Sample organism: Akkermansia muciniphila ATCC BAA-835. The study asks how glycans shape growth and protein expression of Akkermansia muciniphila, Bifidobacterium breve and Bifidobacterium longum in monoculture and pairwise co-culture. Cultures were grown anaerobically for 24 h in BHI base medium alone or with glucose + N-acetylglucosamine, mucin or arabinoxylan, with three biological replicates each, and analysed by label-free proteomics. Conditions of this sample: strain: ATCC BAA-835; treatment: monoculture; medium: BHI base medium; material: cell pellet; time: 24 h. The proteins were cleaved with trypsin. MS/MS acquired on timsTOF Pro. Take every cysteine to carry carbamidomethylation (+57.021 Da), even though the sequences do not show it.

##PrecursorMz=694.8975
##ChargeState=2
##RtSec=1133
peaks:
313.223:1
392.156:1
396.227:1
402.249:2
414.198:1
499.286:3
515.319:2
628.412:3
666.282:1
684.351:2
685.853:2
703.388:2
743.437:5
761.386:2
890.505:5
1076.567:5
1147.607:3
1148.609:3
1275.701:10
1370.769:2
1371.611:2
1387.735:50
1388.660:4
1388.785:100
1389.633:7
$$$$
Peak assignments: y6 at 628.412, y7 +D at 743.437, y8 +F at 890.505, y10 +GE at 1076.567, y11 +A at 1147.607, y12 +K at 1275.701, b3 +LKA at 313.223, b5 +GE at 499.286, b7 +FD at 761.386, parent at 1388.785, y11 isotope at 1148.609
Rank 1: LKAGEFDLIAVGR
Posterior probability: 99%
Mods: none; Formula: C63H105N17O18; Bond coverage: 6 of 12; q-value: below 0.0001; Protein match: NADH:flavin oxidoreductase/NADH oxidase (Amuc_1951, B2UNP8); Position in protein: 323-335; Protein's organism: Akkermansia muciniphila